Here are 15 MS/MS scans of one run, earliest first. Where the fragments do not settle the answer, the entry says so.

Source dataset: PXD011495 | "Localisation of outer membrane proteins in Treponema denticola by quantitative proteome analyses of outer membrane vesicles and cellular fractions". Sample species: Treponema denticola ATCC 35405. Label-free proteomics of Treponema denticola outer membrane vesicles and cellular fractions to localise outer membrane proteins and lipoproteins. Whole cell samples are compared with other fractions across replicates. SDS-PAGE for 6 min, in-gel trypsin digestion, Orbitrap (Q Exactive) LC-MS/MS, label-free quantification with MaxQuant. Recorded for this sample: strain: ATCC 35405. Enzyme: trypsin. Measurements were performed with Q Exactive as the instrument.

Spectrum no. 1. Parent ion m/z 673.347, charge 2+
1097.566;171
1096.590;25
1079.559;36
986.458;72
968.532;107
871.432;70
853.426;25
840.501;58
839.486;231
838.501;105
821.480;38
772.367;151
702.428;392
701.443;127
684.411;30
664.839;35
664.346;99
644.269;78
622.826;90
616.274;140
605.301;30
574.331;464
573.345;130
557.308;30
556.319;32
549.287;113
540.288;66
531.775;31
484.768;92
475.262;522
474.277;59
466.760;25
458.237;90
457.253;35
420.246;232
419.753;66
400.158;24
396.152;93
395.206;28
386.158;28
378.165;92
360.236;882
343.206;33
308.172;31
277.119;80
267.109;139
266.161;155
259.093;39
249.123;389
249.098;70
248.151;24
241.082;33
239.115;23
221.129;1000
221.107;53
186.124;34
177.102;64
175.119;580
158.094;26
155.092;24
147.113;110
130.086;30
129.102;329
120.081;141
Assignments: -
Candidate sequences: none found
Precursor neutral mass: 1344.679 Da

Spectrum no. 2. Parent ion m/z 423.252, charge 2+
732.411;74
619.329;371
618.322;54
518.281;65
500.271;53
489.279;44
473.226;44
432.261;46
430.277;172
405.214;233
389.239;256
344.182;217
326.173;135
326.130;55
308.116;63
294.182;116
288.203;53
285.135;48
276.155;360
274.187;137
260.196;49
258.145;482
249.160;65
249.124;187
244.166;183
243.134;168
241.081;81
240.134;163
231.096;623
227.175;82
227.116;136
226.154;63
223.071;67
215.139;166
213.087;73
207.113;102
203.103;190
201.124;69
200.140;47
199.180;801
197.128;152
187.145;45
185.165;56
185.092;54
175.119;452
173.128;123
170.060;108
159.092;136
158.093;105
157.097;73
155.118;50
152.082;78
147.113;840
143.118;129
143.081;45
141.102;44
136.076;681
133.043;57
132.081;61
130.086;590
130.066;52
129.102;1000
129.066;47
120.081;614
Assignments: y1 = 147.113 | y2 = 276.155 | y3 = 389.239 | y4 = 518.281 | y5 = 619.329 | y6 = 732.411 | b2 = 227.175 | y1-H2O = 129.102 | y1-NH3 = 130.086 | y2-H2O = 258.145 | y4-H2O = 500.271 | a2 = 199.180 | internal ITE-H2O = 326.173 | internal ITE = 344.182 | internal TEIE = 473.226
Candidate sequences: {"LITEIEK": "strong, 95%"}
Mods: none
Calculated monoisotopic mass: 844.4906 Da
Protein's organism: Treponema denticola
Precursor neutral mass: 844.489 Da

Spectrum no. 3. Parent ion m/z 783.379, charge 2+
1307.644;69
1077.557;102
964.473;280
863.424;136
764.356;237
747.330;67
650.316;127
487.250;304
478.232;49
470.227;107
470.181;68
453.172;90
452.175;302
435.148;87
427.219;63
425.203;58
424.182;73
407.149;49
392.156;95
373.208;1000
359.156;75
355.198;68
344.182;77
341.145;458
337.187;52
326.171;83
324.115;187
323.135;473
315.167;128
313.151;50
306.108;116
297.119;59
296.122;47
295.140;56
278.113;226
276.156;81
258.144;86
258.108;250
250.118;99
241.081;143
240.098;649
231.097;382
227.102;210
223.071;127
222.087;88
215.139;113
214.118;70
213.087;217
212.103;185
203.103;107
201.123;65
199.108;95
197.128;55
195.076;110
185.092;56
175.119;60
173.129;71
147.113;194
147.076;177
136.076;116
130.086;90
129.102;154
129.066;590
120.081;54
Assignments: -
Candidate sequences: not identified
Precursor neutral mass: 1564.743 Da

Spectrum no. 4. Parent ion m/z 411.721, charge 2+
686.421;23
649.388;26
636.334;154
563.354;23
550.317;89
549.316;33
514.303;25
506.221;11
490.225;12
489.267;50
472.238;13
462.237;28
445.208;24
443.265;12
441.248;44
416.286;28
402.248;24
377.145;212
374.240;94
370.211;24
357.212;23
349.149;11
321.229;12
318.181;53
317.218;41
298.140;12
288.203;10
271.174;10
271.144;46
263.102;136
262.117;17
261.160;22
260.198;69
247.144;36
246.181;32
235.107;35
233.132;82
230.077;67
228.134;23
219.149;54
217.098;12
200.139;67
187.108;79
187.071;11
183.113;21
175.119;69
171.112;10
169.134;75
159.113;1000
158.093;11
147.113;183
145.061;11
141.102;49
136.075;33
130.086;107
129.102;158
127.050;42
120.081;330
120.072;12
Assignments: y1 = 147.113 | y2 = 260.198 | y3 = 374.240 | y4 = 489.267 | y5 = 636.334 | b2 = 187.108 | y1-H2O = 129.102 | y1-NH3 = 130.086 | y3-NH3 = 357.212 | y4-NH3 = 472.238 | a2 = 159.113 | internal NL-CO = 200.139 | internal VF-CO = 219.149 | internal NL = 228.134 | internal DN = 230.077 | internal FD-CO = 235.107 | internal VF = 247.144 | internal FD = 263.102 | internal FDN = 377.145 | imm(F) = 120.081
Candidate sequences: {"SVFDNLK": "strong, 90%"}
Mods: none
Calculated monoisotopic mass: 821.4283 Da
Protein's organism: Treponema denticola
Precursor neutral mass: 821.427 Da

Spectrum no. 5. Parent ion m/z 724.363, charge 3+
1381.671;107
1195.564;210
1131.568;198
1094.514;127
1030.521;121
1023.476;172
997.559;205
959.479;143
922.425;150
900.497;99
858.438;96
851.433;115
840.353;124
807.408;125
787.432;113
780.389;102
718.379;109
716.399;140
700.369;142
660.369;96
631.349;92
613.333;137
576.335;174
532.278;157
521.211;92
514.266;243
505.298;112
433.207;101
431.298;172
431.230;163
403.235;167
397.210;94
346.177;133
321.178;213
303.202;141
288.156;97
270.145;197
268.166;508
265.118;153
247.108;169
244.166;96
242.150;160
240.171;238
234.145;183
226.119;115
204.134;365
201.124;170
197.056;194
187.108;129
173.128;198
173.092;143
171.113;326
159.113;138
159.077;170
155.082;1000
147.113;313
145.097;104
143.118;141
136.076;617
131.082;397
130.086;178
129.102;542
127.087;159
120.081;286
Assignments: -
Candidate sequences: no reliable match
Precursor neutral mass: 2170.067 Da

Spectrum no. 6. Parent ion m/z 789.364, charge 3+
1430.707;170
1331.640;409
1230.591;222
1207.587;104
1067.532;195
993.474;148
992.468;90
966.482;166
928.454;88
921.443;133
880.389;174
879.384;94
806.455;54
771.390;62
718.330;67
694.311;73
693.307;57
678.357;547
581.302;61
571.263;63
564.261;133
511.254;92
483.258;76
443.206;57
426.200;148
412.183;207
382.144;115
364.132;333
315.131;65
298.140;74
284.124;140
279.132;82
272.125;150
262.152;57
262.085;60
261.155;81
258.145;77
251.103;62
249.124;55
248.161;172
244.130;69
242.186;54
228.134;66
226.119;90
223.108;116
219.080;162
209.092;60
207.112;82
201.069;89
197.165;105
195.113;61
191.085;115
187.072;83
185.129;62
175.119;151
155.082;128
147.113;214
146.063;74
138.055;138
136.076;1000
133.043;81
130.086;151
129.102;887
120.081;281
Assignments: -
Candidate sequences: none found
Precursor neutral mass: 2365.070 Da

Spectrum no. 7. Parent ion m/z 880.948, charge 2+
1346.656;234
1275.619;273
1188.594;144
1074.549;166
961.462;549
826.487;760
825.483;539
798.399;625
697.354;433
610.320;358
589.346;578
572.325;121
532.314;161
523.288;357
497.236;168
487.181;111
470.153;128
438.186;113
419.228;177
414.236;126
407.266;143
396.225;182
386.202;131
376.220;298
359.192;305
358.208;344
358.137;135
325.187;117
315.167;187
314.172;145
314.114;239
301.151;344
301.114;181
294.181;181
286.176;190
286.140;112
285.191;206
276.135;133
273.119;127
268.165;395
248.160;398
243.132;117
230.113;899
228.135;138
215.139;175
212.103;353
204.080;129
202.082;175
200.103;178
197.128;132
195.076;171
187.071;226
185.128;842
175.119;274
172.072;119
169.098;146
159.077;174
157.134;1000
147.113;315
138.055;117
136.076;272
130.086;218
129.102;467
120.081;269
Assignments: -
Candidate sequences: unidentified
Precursor neutral mass: 1759.881 Da
Seems to contain ions of: DANGEVLSM(ox)PPVINSAK/2 at m/z 879.44, with y1 = 147.113 | b2 = 187.071 | b3 = 301.114 | b4 = 358.137 | y4 = 419.228 | b5 = 487.181 | y8 = 825.483

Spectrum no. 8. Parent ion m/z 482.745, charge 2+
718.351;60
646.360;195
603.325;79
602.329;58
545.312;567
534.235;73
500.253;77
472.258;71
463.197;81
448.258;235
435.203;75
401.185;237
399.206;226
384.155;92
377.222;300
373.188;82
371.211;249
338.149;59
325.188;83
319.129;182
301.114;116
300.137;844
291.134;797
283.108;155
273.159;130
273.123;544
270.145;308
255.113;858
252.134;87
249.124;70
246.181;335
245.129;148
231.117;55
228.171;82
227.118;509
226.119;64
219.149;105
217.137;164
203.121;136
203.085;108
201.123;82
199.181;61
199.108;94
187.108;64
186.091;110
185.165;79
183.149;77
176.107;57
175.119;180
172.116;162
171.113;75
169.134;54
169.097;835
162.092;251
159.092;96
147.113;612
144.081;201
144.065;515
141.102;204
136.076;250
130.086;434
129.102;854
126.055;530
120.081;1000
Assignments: -
Candidate sequences: unknown
Precursor neutral mass: 963.475 Da

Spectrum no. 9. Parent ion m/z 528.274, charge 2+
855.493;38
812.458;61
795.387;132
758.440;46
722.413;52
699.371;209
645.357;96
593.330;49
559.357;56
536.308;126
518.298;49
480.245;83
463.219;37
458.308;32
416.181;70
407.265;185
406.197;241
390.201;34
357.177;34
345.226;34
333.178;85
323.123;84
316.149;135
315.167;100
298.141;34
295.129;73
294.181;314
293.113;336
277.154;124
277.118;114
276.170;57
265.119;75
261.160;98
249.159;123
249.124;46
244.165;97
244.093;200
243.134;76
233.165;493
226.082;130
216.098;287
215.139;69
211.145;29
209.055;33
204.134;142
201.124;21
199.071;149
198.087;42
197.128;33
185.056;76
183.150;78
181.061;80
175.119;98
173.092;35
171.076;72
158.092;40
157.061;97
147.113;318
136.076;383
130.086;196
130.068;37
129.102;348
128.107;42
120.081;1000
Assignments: y1 = 147.113 | y2 = 204.134 | y3 = 333.178 | y4 = 480.245 | y5 = 593.330 | y7 = 795.387 | b2 = 261.160 | b4 = 463.219 | y1-H2O = 129.102 | y1-NH3 = 130.086 | y3-H2O = 315.167 | y3-NH3 = 316.149 | a2 = 233.165 | internal IFE = 390.201 | imm(F) = 120.081
Candidate sequences: {"FISDIFEGK": "strong, 90%"}
Mods: none
Calculated monoisotopic mass: 1054.5335 Da
Protein's organism: Treponema denticola
Precursor neutral mass: 1054.533 Da
Apparently also in the isolation window: NEIYELFK/2 at m/z 528.27, with b2 = 244.093 | y2 = 294.181 | b3 = 357.177 | y3 = 407.265 | y4 = 536.308 | y5 = 699.371 | y6 = 812.458

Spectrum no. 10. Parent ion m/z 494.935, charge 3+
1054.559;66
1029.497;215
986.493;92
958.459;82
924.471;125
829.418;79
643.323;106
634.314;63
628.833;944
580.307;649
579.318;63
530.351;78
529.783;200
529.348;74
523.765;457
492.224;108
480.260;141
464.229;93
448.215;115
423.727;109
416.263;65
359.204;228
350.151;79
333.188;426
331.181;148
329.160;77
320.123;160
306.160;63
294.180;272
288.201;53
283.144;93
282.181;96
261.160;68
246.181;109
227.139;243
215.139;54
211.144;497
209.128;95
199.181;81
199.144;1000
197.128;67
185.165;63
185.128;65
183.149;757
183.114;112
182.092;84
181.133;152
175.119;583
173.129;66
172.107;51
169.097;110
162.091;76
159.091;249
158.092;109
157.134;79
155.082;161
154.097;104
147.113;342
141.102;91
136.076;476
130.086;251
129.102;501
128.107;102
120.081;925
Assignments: -
Candidate sequences: unassigned
Precursor neutral mass: 1481.783 Da

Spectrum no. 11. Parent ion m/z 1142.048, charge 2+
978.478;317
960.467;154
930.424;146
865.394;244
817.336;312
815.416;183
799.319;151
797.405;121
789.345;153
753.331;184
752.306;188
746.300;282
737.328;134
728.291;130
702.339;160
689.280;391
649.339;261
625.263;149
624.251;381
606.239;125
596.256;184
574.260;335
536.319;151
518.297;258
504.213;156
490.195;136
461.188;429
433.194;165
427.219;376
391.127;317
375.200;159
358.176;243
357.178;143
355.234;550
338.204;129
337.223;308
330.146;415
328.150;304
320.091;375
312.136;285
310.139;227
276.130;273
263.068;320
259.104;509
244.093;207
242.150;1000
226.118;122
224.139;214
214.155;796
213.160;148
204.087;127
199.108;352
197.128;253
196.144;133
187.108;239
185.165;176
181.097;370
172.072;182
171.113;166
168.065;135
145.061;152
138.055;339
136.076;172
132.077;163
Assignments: -
Candidate sequences: none found
Precursor neutral mass: 2282.081 Da

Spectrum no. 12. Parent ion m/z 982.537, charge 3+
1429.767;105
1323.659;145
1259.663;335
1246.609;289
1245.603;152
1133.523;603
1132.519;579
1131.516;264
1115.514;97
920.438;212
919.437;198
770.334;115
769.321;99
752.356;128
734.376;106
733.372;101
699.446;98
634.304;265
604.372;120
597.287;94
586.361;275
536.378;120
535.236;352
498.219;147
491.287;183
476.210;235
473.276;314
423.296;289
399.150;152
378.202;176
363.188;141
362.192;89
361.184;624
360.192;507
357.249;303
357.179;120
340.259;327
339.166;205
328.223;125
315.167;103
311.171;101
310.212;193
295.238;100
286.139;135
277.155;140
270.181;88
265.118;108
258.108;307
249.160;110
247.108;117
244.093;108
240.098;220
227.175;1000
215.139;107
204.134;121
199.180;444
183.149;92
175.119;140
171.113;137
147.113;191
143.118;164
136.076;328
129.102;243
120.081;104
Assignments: -
Candidate sequences: no reliable match
Precursor neutral mass: 2944.589 Da

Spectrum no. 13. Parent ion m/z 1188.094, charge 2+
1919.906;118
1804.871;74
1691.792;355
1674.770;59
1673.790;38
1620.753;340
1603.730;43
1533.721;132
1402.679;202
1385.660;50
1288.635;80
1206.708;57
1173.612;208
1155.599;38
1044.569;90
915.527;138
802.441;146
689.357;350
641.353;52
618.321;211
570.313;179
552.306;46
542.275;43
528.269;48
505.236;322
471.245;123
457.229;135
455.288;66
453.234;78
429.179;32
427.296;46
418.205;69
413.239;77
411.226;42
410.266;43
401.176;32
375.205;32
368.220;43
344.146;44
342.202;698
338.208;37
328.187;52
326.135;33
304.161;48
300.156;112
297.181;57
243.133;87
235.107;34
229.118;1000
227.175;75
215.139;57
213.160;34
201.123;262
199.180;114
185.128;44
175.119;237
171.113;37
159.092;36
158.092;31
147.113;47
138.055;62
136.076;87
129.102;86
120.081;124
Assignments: -
Candidate sequences: unknown
Precursor neutral mass: 2374.173 Da

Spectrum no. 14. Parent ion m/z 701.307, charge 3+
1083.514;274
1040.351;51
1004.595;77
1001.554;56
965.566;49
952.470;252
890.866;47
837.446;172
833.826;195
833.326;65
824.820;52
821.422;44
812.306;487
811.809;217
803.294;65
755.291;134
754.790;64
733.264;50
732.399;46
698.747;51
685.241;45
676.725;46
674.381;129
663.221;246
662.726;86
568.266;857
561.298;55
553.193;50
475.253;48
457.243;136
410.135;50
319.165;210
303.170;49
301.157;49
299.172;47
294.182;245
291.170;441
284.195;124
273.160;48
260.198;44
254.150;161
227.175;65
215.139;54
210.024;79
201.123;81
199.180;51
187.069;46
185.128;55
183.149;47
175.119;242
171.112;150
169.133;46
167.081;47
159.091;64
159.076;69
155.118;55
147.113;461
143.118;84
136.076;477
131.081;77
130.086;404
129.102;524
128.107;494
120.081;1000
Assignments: -
Candidate sequences: no confident match
Precursor neutral mass: 2100.899 Da

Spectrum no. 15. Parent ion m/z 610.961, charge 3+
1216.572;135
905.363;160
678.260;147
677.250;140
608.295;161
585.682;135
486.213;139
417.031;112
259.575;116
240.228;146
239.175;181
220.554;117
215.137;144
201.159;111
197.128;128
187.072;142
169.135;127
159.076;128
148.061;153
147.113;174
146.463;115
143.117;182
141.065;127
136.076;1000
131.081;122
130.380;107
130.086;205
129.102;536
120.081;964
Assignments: -
Candidate sequences: no peptide assigned
Precursor neutral mass: 1829.861 Da